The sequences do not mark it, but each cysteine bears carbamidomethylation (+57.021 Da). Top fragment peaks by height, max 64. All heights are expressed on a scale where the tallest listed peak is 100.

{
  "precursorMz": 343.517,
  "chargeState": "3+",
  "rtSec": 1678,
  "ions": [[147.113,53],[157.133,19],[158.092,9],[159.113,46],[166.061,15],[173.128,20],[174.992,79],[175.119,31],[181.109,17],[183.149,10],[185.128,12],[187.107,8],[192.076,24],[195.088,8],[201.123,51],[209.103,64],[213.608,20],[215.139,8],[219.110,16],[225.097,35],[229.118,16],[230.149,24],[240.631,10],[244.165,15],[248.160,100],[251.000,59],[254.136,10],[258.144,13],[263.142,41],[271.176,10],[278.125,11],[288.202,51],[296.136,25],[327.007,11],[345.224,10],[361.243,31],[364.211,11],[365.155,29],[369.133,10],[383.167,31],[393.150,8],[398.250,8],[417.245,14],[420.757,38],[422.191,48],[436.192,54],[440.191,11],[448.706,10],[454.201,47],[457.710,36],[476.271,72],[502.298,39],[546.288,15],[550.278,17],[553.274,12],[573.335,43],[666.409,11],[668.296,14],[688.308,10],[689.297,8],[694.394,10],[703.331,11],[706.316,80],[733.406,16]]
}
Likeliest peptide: ASHSAVDITK - 98%
Monoisotopic mass: 1027.5298 Da; Intensity explained: 31%; Cleavages seen: 7 of 9; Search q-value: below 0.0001; Source protein: Gephyrin (GPHN, Q9NQX3); Taxon: Homo sapiens
Matched peaks: y2 at 248.16 | y4 at 476.27 | b5-18 at 436.19 | y1 at 147.11 | b5 at 454.20 | b4 at 383.17 | y3 at 361.24 | b4-18 at 365.16 | b3 at 296.14 | y2-18 at 230.15 | y7 at 733.41 | b7 at 668.30 | internal SAV at 258.14 | b6 at 553.27 | b3-18 at 278.13

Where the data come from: Origin (species): Homo sapiens. Experimental condition: strain: RPTEC/TERT1; material: renal proximal tubular epithelial cells; genotype: APEX2 only; extract: streptavidin enrichment of biotinylated proteins. Proteins were proteolysed with trypsin. The peptides were measured on Q Exactive.